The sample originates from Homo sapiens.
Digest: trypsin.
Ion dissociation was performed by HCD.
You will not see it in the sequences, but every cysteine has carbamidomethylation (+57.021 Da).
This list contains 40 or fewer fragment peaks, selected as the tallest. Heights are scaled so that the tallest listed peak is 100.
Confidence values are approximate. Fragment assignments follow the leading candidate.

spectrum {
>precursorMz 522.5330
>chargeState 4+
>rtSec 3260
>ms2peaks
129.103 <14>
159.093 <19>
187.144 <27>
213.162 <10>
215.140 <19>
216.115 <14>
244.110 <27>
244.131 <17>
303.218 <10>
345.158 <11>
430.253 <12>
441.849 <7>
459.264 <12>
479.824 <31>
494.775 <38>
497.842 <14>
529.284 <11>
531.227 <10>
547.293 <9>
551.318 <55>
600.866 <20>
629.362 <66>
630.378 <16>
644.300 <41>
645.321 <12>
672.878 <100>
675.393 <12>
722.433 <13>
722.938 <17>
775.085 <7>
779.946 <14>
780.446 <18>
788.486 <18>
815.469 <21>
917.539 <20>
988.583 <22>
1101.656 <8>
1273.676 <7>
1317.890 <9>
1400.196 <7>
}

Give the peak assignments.
303.218: y2 +KR
547.293: y4 +DE
459.264: y7^2 +ELK
494.775: y8^2 +A
551.318: y9^2 +L
629.362: y11^2 +GV
672.878: y12^2 +S
215.140: b2 +LT
529.284: b5 +GWA
644.300: b6 +D
187.144: a2
213.162: internal VL
216.115: internal GW-CO
244.110: internal GW
244.131: internal KD
345.158: internal TGW
159.093: Imm-W

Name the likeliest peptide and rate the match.
LTGWADVSGVLAELKDEKR
ID confidence: 99%

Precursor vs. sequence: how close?
The theoretical m/z is 522.5337, which gives an error of -1.4 ppm.

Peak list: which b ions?
b2, b5 and b6.

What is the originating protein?
Solute carrier family 2, facilitated glucose transporter member 4 (SLC2A4, P14672), residues 247 to 265.

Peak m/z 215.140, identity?
m/z 215.140 corresponds to b2, i.e. the first 2 residues (LT), charge 1+.